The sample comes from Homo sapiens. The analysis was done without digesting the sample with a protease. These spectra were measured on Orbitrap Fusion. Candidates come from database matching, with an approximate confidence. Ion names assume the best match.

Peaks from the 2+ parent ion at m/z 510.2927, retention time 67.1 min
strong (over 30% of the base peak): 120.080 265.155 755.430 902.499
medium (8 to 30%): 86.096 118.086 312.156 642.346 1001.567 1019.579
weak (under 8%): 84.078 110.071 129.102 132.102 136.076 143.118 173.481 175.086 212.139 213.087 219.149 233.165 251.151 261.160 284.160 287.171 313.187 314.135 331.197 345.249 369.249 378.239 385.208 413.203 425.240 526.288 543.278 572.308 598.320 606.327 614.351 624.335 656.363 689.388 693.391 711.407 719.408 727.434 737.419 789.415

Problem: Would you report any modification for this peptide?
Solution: No reportable modification.

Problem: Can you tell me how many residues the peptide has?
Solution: A total of 9 residues.

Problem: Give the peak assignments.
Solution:
  86.096 Imm-L/I
  118.086 y1
  120.080 Imm-F
  212.139 b2-H2O
  213.087 int. PD
  233.165 int. IF-CO
  261.160 int. IF
  265.155 y2
  312.156 int. PDV
  313.187 b3-H2O
  314.135 int. TPD
  331.197 b3
  378.239 y3
  413.203 int. TPDV
  425.240 int. PDVI
  543.278 b5
  572.308 int. PDVIF
  614.351 a6
  624.335 b6-H2O
  642.346 b6
  689.388 y6
  727.434 a7
  737.419 b7-H2O
  755.430 b7
  902.499 b8
  1019.579 parent

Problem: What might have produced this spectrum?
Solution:
- KTTPDVIFV	high

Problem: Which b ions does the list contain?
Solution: b3, b5, b6, b7 and b8.

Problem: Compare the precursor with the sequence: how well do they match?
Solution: From the calculated m/z, 510.2922, an error of +0.9 ppm follows.